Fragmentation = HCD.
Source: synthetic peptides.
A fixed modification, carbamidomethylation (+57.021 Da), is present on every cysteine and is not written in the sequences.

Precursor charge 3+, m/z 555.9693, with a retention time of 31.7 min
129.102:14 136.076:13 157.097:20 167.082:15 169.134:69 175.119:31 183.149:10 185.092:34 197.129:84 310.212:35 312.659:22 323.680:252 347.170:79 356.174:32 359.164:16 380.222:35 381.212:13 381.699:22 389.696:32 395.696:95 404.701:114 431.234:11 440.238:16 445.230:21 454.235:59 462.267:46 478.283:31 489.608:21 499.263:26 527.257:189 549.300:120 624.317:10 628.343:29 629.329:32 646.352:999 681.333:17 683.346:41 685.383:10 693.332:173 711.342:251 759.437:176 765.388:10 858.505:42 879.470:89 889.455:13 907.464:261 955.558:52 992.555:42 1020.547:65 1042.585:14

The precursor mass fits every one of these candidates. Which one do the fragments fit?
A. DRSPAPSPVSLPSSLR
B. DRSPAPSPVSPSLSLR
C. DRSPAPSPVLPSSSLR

Choose C, DRSPAPSPVLPSSSLR.

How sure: firm
Annotation:
internal SP-CO 157.097
internal SP-H2O 167.082
internal PV-CO 169.134
y1 175.119
internal SP 185.092
internal PV 197.129
internal PVL 310.212
b6 2+ 312.659
y6 2+ 323.680
b7-H2O 2+ 347.170
b7 2+ 356.174
b3 359.164
y7 2+ 380.222
internal PSPV 381.212
b8-H2O 2+ 395.696
b8 2+ 404.701
b9-H2O 2+ 445.230
b9 2+ 454.235
y4 462.267
y9 2+ 478.283
a5 499.263
b5 527.257
y5 549.300
y6-H2O 628.343
y6-NH3 629.329
y6 646.352
b14-NH3 2+ 681.333
a7 683.346
b7-H2O 693.332
b7 711.342
y7 759.437
y8 858.505
a9 879.470
b9-H2O 889.455
b9 907.464
y9 955.558
a10 992.555
b10 1020.547
y10 1042.585